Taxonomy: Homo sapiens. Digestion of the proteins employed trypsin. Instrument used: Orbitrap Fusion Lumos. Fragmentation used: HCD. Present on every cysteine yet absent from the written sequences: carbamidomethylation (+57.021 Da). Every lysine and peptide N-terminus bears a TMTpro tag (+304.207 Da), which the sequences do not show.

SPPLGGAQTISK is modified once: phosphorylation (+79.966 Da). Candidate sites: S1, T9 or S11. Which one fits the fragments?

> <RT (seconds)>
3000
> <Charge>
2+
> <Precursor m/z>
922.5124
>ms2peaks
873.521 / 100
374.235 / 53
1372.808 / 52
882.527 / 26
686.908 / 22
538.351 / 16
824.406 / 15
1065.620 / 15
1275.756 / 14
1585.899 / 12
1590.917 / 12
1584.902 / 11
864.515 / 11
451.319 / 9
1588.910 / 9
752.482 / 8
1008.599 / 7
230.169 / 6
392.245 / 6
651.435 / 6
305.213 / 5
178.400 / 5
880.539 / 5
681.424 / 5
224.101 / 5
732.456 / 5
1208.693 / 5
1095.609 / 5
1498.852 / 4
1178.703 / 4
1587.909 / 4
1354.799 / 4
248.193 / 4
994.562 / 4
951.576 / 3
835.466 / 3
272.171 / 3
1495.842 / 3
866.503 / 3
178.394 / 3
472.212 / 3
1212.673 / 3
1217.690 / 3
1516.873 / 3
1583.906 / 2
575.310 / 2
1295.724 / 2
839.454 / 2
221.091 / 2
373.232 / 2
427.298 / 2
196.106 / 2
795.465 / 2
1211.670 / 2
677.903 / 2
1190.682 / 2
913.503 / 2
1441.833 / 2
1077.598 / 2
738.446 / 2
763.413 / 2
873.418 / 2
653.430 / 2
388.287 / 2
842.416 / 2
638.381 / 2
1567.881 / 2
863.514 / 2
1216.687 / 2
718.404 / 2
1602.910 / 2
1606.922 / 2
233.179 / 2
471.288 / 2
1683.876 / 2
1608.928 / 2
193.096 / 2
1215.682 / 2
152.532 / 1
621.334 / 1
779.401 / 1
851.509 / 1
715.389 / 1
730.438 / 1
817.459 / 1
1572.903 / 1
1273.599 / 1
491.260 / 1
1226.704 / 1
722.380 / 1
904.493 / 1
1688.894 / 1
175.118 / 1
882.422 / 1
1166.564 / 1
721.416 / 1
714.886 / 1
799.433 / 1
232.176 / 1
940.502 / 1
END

S1 fits y11++ at 686.908, y8 at 1065.620 and y11 at 1372.808; the alternative, T9, fails to. Modification at S1 explains y2 at 538.351, y11++ at 686.908 and y11 at 1372.808; modification at S11 does not. S1 bears the modification, and the peptide is S[+79.9663]PPLGGAQTISK.

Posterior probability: 0.99
Peaks accounted for: 451.319: y1 | 538.351: y2 | 651.435: y3 | 752.482: y4 | 880.539: y5 | 951.576: y6 | 1008.599: y7 | 1065.620: y8 | 1178.703: y9 | 1275.756: y10 | 638.381: y10++ | 1372.808: y11 | 686.908: y11++ | 472.212: b1 | 779.401: b4 | 863.514: y5-NH3 | 1354.799: y11-H2O | 677.903: y11-H2O++ | 471.288: b2-H3PO4 | 681.424: b4-H3PO4 | 738.446: b5-H3PO4 | 795.465: b6-H3PO4 | 866.503: b7-H3PO4 | 994.562: b8-H3PO4 | 1095.609: b9-H3PO4 | 1208.693: b10-H3PO4 | 1295.724: b11-H3PO4 | 873.521: p-H3PO4++ | 913.503: p-H2O++ | 305.213: cleaved tag